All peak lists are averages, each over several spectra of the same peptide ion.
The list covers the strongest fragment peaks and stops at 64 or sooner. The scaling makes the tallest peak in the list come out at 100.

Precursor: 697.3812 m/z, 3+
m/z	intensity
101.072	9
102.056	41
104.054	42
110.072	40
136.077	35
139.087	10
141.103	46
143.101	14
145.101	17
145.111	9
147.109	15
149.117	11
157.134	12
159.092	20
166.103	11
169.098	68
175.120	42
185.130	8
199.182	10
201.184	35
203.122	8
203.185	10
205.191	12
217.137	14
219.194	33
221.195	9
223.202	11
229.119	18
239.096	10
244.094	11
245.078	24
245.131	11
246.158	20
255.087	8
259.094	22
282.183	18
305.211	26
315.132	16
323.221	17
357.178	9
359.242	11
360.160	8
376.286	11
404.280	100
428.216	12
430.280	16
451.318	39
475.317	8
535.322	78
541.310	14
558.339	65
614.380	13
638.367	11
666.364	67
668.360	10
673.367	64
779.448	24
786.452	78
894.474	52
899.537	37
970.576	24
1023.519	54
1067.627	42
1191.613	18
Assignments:
ion	m/z
y1 +R	175.120
y2 +A	246.158
y3 +I	359.242
y4 +A	430.280
y5 +Q	558.339
y6 +D	673.367
y7 +L	786.452
y8 +I	899.537
y9 +A	970.576
y10 +P	1067.627
b1 +(+304.21)-V	404.280
b2 +M	535.322
b3 +M	666.364
b4 +I	779.448
b5 +D	894.474
b6 +E	1023.519
b8 +PA	1191.613
y5-NH3	541.310
a1	376.286
a3	638.367
int PA-CO	141.103
int AI-CO	157.134
int PA	169.098
int AI	185.130
int MI-CO	217.137
int ID	229.119
int DQ	244.094
int DE	245.078
int MI	245.131
int PAI	282.183
int DQA	315.132
int LDQ	357.178
int MID	360.160
int LDQA	428.216
immonium Q	101.072
immonium E	102.056
immonium M	104.054
intact tag	305.211
Suggested sequence: (+304.21)-VMMIDEPAILDQAIAR (prob. 0.99)
Modifications: an iTRAQ 8-plex tag on the N-terminus; Calculated monoisotopic mass: 2089.1218 Da; From protein: Sugar phosphatase YidA (yidA, P0A8Y5); Location: 154-169; Species: Escherichia coli

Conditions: The sample analysed here came from Escherichia coli. Precursor fragmentation: HCD.